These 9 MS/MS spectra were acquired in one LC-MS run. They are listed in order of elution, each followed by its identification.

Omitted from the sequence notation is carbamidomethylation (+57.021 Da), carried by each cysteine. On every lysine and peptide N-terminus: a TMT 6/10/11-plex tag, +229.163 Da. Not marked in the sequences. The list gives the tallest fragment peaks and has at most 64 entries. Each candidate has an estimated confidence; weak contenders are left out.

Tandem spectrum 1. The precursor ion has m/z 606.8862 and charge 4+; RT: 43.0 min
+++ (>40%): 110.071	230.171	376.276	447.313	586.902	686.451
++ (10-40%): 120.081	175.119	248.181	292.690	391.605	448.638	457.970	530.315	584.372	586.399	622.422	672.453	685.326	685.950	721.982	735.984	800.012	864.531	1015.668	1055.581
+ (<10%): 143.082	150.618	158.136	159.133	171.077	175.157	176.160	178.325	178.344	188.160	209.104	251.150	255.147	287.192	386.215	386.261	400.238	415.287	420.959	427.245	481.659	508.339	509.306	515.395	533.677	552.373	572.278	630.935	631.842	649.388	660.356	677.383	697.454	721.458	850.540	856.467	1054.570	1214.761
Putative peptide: KKLDAQVQELHAK - 0.99
Explained intensity: 60% | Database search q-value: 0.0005 | Source protein: Myosin-10 (MYH10, P35580) | Protein positions: 1255-1267
Ion assignments: 110.071 is H immonium, 209.104 is int HA, 230.171 is whole tag, 251.150 is int LH, 292.690 is y3^2+, 376.276 is y1, 391.605 is b4^3+, 415.287 is b5^3+, 447.313 is y2, 457.970 is b6^3+, 533.677 is b8^3+, 584.372 is y3, 586.902 is b4^2+, 622.422 is b5^2+, 686.451 is b6^2+, 697.454 is y4, 735.984 is b7^2+, 800.012 is b8^2+, 864.531 is b9^2+

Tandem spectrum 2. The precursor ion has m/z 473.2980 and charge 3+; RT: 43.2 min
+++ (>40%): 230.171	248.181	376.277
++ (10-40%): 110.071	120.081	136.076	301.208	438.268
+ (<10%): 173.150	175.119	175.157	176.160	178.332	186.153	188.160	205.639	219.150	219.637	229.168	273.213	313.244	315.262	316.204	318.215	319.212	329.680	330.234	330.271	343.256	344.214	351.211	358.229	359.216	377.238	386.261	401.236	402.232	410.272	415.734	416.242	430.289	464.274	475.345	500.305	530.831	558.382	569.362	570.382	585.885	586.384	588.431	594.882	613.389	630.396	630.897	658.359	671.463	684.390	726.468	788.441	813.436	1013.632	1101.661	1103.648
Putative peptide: LSRDELVK - 0.99
Explained intensity: 39% | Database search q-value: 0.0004 | Source protein: Collagen alpha-1(VI) chain (COL6A1, P12109) | Protein positions: 645-652
Ion assignments: 230.171 is whole tag, 315.262 is a1, 343.256 is b1, 351.211 is b4^2+, 359.216 is y7^3+, 376.277 is y1, 415.734 is b5^2+, 430.289 is b2, 475.345 is y2, 569.362 is b3-17, 586.384 is b3, 588.431 is y3, 684.390 is b4-17, 813.436 is b5-17

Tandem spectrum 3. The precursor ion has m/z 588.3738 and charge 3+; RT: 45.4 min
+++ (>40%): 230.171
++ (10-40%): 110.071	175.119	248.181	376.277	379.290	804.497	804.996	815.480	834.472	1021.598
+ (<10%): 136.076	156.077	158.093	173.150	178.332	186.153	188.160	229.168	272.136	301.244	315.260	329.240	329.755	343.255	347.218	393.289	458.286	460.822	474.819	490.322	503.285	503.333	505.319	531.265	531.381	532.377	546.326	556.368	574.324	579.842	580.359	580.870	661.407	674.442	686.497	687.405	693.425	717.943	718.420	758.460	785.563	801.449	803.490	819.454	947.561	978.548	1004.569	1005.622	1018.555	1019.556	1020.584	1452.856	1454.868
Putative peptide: VKVYGPGVEK - 0.99
Explained intensity: 42% | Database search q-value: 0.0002 | Source protein: Filamin-C (FLNC, Q14315) | Protein positions: 767-776
Ion assignments: 136.076 is Y immonium, 230.171 is whole tag, 301.244 is a1, 329.240 is b1, 376.277 is y1, 393.289 is b3^2+, 474.819 is b4^2+, 503.333 is b5^2+, 505.319 is y2, 580.359 is b7^2+, 661.407 is y4, 686.497 is b2, 717.943 is y9^2+, 758.460 is y5, 785.563 is b3, 815.480 is y6, 978.548 is y7

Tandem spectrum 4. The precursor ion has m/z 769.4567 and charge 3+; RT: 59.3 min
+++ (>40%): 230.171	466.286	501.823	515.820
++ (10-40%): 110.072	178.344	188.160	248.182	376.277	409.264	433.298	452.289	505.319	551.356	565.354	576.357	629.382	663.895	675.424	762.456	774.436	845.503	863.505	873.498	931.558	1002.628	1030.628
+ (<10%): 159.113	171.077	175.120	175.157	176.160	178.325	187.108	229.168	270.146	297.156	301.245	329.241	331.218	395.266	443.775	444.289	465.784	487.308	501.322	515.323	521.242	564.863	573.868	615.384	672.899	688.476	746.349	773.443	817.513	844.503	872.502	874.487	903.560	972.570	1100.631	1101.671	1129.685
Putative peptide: TKENVVQSVTSVAEK - 0.99
Explained intensity: 57% | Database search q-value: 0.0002 | Source protein: Gamma-synuclein (SNCG, O76070) | Protein positions: 44-58
Ion assignments: 159.113 is int SV-28, 187.108 is int SV, 230.171 is whole tag, 331.218 is b1, 376.277 is y1, 409.264 is b3^2+, 466.286 is b4^2+, 487.308 is y2-18, 505.319 is y2, 515.820 is b5^2+, 565.354 is b6^2+, 576.357 is y3, 629.382 is b7^2+, 663.895 is b8-18^2+, 672.899 is b8^2+, 675.424 is y4, 688.476 is b2, 762.456 is y5, 817.513 is b3, 863.505 is y6, 931.558 is b4, 1030.628 is b5

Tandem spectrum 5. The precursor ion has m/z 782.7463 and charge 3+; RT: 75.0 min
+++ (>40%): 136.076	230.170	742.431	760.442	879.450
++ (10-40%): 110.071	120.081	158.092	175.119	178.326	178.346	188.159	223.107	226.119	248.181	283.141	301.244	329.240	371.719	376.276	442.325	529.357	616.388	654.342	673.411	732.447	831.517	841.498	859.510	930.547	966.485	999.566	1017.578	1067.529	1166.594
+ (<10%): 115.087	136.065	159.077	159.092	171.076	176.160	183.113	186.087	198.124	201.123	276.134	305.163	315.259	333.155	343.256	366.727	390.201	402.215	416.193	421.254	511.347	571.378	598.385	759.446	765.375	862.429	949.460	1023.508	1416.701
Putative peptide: VISSGSVASYVTSPQGFQFR - 0.99
Explained intensity: 78% | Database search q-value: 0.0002 | Source protein: Basement membrane-specific heparan sulfate proteoglycan core protein (HSPG2, P98160) | Protein positions: 168-187
Ion assignments: 120.081 is F immonium, 136.076 is Y immonium, 158.092 is y1-17, 159.077 is int AS, 175.119 is y1, 183.113 is int IS-18, 186.087 is int QG, 198.124 is int PQ-28, 201.123 is int IS, 226.119 is int PQ, 230.170 is whole tag, 276.134 is int FQ, 283.141 is int PQG, 301.244 is a1, 305.163 is y2-17, 329.240 is b1, 333.155 is int QGF, 442.325 is b2, 511.347 is b3-18, 529.357 is b3, 616.388 is b4, 654.342 is y5, 673.411 is b5, 732.447 is a6, 742.431 is b6-18, 760.442 is b6, 765.375 is y6-17, 831.517 is a7, 841.498 is b7-18, 859.510 is b7, 862.429 is y7-17, 879.450 is y7, 930.547 is b8, 949.460 is y8-17, 966.485 is y8, 999.566 is b9-18, 1017.578 is b9, 1067.529 is y9, 1166.594 is y10, 1416.701 is y12

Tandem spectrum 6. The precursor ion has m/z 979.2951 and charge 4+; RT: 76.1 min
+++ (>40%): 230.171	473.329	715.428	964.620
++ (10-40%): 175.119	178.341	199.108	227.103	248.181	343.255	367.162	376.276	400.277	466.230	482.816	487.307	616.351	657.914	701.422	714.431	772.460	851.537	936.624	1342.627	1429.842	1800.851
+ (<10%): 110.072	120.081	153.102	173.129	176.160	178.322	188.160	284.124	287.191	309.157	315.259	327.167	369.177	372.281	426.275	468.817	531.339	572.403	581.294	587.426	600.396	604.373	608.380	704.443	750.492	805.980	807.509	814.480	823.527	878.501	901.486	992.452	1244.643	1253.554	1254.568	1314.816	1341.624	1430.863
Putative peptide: KYTLPPGVDPTQVSSSLSPEGTLTVEAPMPK - 0.99
Explained intensity: 65% | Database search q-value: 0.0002 | Source protein: Heat shock protein beta-1 (HSPB1, P04792) | Protein positions: 141-171
Ion assignments: 199.108 is int PT, 227.103 is int PE, 230.171 is whole tag, 284.124 is int PEG, 309.157 is int PTQ-18, 327.167 is int PTQ, 369.177 is int PGVD, 376.276 is y1, 426.275 is b3^2+, 466.230 is int PPGVD, 473.329 is y2, 482.816 is b4^2+, 531.339 is b5^2+, 587.426 is b1, 604.373 is y3, 608.380 is b7^2+, 657.914 is b8^2+, 701.422 is y4, 715.428 is b9^2+, 750.492 is b2, 772.460 is y5, 814.480 is b11^2+, 851.537 is b3, 878.501 is b12^2+, 901.486 is y6, 936.624 is a4, 964.620 is b4, 1314.816 is b8, 1429.842 is b9

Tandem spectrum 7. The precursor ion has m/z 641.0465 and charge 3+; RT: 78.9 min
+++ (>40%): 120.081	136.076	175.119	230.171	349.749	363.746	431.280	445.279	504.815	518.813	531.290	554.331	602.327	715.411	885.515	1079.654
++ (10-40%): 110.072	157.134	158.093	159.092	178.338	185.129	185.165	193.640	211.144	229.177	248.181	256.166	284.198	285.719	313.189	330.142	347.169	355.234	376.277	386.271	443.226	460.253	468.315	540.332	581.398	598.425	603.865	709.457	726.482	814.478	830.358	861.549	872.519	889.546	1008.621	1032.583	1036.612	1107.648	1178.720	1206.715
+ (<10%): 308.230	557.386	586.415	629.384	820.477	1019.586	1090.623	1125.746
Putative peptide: RVIQYFAVIAAIGDR - 0.99
Explained intensity: 78% | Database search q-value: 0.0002 | Source protein: Myosin-7 (MYH7, P12883) | Protein positions: 190-204
Ion assignments: 120.081 is F immonium, 136.076 is Y immonium, 157.134 is int IA-28, 158.093 is y1-17, 175.119 is y1, 185.129 is int IA, 193.640 is b1^2+, 230.171 is whole tag, 256.166 is int IAA, 284.198 is int AVI, 313.189 is int AAIG, 330.142 is y3-17, 347.169 is y3, 355.234 is b4-17^2+, 363.746 is b4^2+, 386.271 is b1, 443.226 is y4-17, 445.279 is b5^2+, 460.253 is y4, 468.315 is b2-17, 518.813 is b6^2+, 531.290 is y5, 554.331 is b7^2+, 581.398 is b3-17, 598.425 is b3, 602.327 is y6, 603.865 is b8^2+, 709.457 is b4-17, 715.411 is y7, 726.482 is b4, 814.478 is y8, 861.549 is a5, 872.519 is b5-17, 885.515 is y9, 889.546 is b5, 1008.621 is a6, 1019.586 is b6-17, 1032.583 is y10, 1036.612 is b6, 1079.654 is a7, 1090.623 is b7-17, 1107.648 is b7, 1178.720 is a8, 1206.715 is b8

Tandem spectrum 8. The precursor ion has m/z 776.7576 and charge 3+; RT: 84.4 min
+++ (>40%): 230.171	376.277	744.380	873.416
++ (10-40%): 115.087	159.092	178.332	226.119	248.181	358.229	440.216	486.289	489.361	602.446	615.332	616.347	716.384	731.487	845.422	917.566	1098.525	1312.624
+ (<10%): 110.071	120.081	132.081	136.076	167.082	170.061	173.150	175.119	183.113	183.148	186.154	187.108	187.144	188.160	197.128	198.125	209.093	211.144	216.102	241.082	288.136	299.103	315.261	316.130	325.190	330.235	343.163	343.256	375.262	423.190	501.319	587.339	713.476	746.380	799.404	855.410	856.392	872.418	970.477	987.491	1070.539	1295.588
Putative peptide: QQEEEPQVDVWELLK - 0.99
Explained intensity: 77% | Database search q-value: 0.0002 | Source protein: Myosin-binding protein C, slow-type (MYBPC1, Q00872) | Protein positions: 201-215
Ion assignments: 159.092 is W immonium, 198.125 is int PQ-28, 226.119 is int PQ, 230.171 is whole tag, 288.136 is int WE-28, 316.130 is int WE, 325.190 is int PQV, 330.235 is a1, 343.163 is int QVD, 358.229 is b1, 376.277 is y1, 440.216 is int PQVD, 486.289 is b2, 489.361 is y2, 587.339 is a3, 602.446 is y3, 615.332 is b3, 713.476 is y4-18, 716.384 is a4, 731.487 is y4, 744.380 is b4, 845.422 is a5, 855.410 is b5-18, 856.392 is b5-17, 873.416 is b5, 917.566 is y5, 970.477 is b6, 1070.539 is a7, 1098.525 is b7, 1295.588 is b9-17, 1312.624 is b9

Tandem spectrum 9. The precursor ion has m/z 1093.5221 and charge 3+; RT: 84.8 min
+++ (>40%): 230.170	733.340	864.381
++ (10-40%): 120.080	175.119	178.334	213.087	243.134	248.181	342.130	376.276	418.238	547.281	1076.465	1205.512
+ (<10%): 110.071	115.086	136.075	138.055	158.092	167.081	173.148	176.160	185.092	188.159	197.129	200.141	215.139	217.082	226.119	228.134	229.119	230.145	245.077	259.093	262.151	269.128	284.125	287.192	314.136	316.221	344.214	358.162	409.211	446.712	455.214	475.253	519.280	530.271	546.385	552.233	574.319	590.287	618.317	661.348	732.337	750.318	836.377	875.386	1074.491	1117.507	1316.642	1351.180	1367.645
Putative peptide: GMEADMPDEINIDELLELESEEERSR - 0.90
Explained intensity: 67% | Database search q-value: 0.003 | Source protein: Protein phosphatase 1 regulatory subunit 14A (PPP1R14A, Q96A00) | Protein positions: 66-91
Ion assignments: 158.092 is y1-17, 175.119 is y1, 185.092 is int PD-28, 200.141 is int IN-28, 213.087 is int PD, 215.139 is int EI-28, 217.082 is int ES, 228.134 is int IN, 229.119 is int ID, 230.170 is whole tag, 243.134 is int EI, 245.077 is int DE, 259.093 is int EE, 262.151 is y2, 287.192 is b1, 342.130 is int PDE, 358.162 is int DEI, 418.238 is b2, 446.712 is y7^2+, 455.214 is int PDEI, 519.280 is a3, 530.271 is y4-17, 547.281 is b3, 618.317 is b4, 733.340 is b5, 864.381 is b6, 875.386 is y7-17, 1076.465 is b8, 1117.507 is y9-17, 1205.512 is b9

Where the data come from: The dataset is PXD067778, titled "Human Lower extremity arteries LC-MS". The sample comes from Homo sapiens. The study screens proteins in lower extremity arteries from patients with type 2 diabetes and from non-diabetic controls to find therapeutic targets for diabetic vascular complications. Three diabetic and three control artery samples, obtained at amputation, were labelled with a 6-plex TMT and measured together in repeated injections. Conditions of this sample: material: lower extremity artery. Digest: trypsin. Measured on TripleTOF 5600 (HCD).